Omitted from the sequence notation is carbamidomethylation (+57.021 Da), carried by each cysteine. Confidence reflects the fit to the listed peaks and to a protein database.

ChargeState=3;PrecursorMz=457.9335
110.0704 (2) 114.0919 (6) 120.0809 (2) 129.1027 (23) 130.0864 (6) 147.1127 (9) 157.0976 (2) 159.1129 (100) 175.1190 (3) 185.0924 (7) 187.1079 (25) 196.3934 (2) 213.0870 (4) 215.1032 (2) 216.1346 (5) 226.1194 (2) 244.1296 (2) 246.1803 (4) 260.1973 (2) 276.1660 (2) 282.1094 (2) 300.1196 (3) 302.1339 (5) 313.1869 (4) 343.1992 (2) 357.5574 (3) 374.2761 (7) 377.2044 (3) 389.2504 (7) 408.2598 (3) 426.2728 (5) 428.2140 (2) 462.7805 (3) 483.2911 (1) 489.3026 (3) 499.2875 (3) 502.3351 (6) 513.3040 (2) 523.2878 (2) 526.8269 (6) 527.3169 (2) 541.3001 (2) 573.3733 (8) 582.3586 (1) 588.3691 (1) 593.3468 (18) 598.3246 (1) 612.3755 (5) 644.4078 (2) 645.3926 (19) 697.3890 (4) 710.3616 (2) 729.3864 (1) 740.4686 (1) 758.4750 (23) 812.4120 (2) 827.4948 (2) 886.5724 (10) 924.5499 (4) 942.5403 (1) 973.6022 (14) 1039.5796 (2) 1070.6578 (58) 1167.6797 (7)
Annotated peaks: y1-H2O at 129.1027 | y1-NH3 at 130.0864 | y1 at 147.1127 | internal GV at 157.0976 | a2 at 159.1129 | internal PS at 185.0924 | b2 at 187.1079 | internal DP at 213.0870 | internal VD at 215.1032 | internal SK at 216.1346 | internal DK at 244.1296 | y2 at 246.1803 | internal DPS-H2O at 282.1094 | internal DPS at 300.1196 | b3 at 302.1339 | internal PSK at 313.1869 | internal VDK at 343.1992 | y10+++ at 357.5574 | y3 at 374.2761 | internal PSKL at 426.2728 | internal DPSK at 428.2140 | internal PSKLG at 483.2911 | y4 at 489.3026 | y10-H2O++ at 526.8269 | y10-NH3++ at 527.3169 | internal PSKLGV at 582.3586 | y5 at 588.3691 | y11++ at 593.3468 | y6 at 645.3926 | y7-H2O at 740.4686 | y7 at 758.4750 | y8 at 886.5724 | y9 at 973.6022 | y10 at 1070.6578 | y11-H2O at 1167.6797
Best hit: SVDPSKLGVDKVK (99%)
PTMs: none; Theoretical neutral mass: 1370.7769 Da; Precursor mass error: +1.3 ppm; Cleavages seen: 11 of 12; Protein match: Carboxypeptidase (SMACR_01911, A0A8S8ZX07); Protein's organism: Sordaria macrospora; Measured neutral mass: 1370.779 Da; Order taken from the database: S1-V2
Further peaks fit a co-eluting peptide: GRTPGTGTAAILTR, 3+, precursor 457.93. Ions: y1 at 175.1190 | y2 at 276.1660 | y3 at 389.2504 | y4 at 502.3351 | y5 at 573.3733 | y6 at 644.4078

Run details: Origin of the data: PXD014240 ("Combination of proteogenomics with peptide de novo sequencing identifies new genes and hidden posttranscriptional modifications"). Organism: Sordaria macrospora. The sample: strain: R19027 (wild type); genotype: wild type; genome: PRJNA391581; material: mycelium; time: 7 days; medium: BMM liquid medium; method: trypsin digestion, pH 8. Peptides were generated by digestion with trypsin.